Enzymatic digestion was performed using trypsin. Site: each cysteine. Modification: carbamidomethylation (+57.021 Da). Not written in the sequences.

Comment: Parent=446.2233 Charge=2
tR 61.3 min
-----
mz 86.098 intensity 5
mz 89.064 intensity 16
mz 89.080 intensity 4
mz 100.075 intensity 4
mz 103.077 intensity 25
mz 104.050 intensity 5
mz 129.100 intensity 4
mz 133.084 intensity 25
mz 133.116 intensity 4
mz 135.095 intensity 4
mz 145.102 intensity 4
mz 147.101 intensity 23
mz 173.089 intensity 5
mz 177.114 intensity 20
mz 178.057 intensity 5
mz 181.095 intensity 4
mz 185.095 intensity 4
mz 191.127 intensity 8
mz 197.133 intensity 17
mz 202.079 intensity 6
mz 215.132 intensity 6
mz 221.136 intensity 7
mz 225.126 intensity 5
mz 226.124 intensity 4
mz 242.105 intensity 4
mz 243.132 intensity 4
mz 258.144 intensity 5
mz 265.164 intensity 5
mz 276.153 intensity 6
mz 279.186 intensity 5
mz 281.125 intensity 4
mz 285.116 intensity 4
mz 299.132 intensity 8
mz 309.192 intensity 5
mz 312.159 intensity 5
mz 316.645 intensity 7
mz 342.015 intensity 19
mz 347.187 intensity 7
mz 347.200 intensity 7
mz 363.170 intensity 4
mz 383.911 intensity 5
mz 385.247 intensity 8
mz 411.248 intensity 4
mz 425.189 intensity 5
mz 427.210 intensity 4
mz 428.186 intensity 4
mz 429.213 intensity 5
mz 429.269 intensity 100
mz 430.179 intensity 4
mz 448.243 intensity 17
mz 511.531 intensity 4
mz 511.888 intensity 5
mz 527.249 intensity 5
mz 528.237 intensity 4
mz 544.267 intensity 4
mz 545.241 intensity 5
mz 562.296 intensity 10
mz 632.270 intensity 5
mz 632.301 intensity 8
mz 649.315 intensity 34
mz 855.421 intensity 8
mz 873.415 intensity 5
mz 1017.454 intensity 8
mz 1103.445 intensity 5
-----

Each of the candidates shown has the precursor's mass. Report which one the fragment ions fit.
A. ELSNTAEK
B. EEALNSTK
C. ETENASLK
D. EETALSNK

Answer: A, ELSNTAEK.

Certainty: very strong, 99%
Ion assignments: immonium L/I (86.098), y1-18 (129.100), a2 (215.132), b2-18 (225.126), b2 (243.132), y2-18 (258.144), y2 (276.153), b3-18 (312.159), y6-17(2+) (316.645), y3 (347.187), y4 (448.243), b5-18 (527.249), b5-17 (528.237), y5-18 (544.267), b5 (545.241), y5 (562.296), y6-17 (632.301), y6 (649.315)